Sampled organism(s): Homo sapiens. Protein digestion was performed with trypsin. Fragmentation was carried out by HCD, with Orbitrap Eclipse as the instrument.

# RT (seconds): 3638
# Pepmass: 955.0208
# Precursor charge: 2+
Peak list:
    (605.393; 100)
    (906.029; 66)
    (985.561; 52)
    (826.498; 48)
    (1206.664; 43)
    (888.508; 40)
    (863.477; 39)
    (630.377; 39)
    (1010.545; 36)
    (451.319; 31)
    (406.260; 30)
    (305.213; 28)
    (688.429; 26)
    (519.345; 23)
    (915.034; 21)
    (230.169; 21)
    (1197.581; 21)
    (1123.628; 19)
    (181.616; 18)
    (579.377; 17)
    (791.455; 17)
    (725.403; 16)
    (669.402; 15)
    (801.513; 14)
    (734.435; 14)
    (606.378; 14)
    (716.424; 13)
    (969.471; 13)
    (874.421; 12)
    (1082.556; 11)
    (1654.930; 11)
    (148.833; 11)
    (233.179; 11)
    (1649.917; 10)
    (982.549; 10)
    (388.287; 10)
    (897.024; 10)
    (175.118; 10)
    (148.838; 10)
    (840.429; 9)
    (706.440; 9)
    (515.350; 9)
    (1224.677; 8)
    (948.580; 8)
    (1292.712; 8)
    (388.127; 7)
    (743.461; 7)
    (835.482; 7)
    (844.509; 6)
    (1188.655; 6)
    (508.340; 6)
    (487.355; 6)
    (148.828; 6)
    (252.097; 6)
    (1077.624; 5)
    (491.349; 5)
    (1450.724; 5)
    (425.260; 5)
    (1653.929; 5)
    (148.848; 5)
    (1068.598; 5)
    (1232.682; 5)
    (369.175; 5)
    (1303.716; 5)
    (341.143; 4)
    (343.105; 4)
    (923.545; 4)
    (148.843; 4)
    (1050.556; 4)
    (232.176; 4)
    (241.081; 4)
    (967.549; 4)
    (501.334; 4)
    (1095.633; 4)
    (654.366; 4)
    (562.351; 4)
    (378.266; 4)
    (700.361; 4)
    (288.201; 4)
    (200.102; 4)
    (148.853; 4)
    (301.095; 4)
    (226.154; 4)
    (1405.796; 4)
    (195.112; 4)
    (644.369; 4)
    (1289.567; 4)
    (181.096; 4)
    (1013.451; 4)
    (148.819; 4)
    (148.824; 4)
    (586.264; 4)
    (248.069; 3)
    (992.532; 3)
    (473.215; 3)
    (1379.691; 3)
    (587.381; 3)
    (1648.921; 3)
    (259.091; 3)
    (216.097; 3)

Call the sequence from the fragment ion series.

The precursor at m/z 955.0208, charge 2+, has a neutral mass of 1908.027 Da.

y-ion series, C-terminus onward, starting at 19.018 (water plus a proton):
y1 451.319: +432.301 = K(+304.21)
y2 508.340: +57.021 = G
y3 605.393: +97.053 = P
Subtract the last y ion from the whole peptide (MH+): 1303.64 = a stretch of undetermined residues

From the N-terminus, the b series, with one proton (1.007) as its origin:
b1 406.260: +405.253 = T with the terminal +304.21
b2 519.345: +113.085 = L/I
b3 606.378: +87.033 = S
b4 734.435: +128.057 = Q
b5 863.477: +129.042 = E
b6 1010.545: +147.068 = F
b7 1123.628: +113.083 = L/I

b 1123.628 plus y 605.393 differs from the neutral mass plus two protons by 181.02 = T(+79.97)

Match: (tmtpro)-TISQEFLT(ph)PGK(tmtpro), calculated mass 1908.025 Da. These steps cannot tell L from I.

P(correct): 0.99
Matched peaks: {"216.10": "int. SQ", "305.21": "whole tag", "378.27": "a1", "406.26": "b1", "451.32": "y1", "491.35": "a2", "501.33": "b2-H2O", "508.34": "y2", "519.35": "b2", "587.38": "y3-H2O", "605.39": "y3", "606.38": "b3", "688.43": "y4-H3PO4", "706.44": "a4", "716.42": "b4-H2O", "734.44": "b4", "801.51": "y5-H3PO4", "835.48": "a5", "863.48": "b5", "906.03": "p-H3PO4²⁺", "948.58": "y6-H3PO4", "982.55": "a6", "992.53": "b6-H2O", "1010.55": "b6", "1077.62": "y7-H3PO4", "1095.63": "a7", "1123.63": "b7", "1206.66": "b8-H3PO4", "1292.71": "y9-H3PO4", "1303.72": "b9-H3PO4", "1405.80": "y10-H3PO4"}